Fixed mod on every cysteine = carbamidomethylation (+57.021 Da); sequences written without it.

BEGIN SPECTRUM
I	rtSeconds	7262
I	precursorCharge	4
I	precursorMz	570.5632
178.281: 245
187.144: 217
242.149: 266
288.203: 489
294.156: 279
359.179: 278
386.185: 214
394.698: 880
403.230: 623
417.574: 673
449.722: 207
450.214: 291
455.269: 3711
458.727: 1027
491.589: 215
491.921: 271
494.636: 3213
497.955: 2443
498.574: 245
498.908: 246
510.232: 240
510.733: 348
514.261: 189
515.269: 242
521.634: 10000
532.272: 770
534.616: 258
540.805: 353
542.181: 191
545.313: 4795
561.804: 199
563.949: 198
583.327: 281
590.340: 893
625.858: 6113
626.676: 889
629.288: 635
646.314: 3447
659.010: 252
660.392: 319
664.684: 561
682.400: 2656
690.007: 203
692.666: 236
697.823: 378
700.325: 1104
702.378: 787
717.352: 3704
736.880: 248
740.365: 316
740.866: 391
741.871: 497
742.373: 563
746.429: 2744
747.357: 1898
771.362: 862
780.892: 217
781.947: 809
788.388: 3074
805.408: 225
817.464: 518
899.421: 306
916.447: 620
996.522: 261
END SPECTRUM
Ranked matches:
1. NKGEKPEALIVALQAANEDLR: 99%
Modified residues: none
Chemical formula: C98H167N29O33
Mass error: -1.9 ppm
Explained intensity: 81%
Bonds covered: 11 of 20
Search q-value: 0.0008
Protein match: Janus kinase and microtubule interacting protein 2 (Jakmip2, D3YXK0)
Protein positions: 7-27
Organism: Mus musculus
Observed mass: 2278.224 Da
Order not shown by the fragments: N1-I10
Explained peaks: int(LQ) = 242.149 | y2 = 288.203 | y6^2 = 359.179 | y7-17^2 = 386.185 | y7^2 = 394.698 | y3 = 403.230 | b12^3 = 417.574 | y8-18^2 = 449.722 | y8-17^2 = 450.214 | b13^3 = 455.269 | y8^2 = 458.727 | b14^3 = 497.955 | y4-18 = 514.261 | y9^2 = 515.269 | b15^3 = 521.634 | y4 = 532.272 | b10^2 = 540.805 | b16^3 = 545.313 | b17^3 = 583.327 | b11^2 = 590.340 | b12^2 = 625.858 | y5-17 = 629.288 | y5 = 646.314 | b19^3 = 664.684 | b13^2 = 682.400 | y6-17 = 700.325 | b20^3 = 702.378 | y6 = 717.352 | b14^2 = 746.429 | y7-17 = 771.362 | b15^2 = 781.947 | y7 = 788.388 | b16^2 = 817.464 | y8-17 = 899.421 | y8 = 916.447 | b19^2 = 996.522

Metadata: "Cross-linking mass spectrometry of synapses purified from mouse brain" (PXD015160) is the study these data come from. The sample comes from Mus musculus. The sample: material: hippocampal synaptosomes; treatment: DSSO cross-linking. The proteins were cleaved with trypsin. Which instrument and fragmentation? LTQ Orbitrap and CID.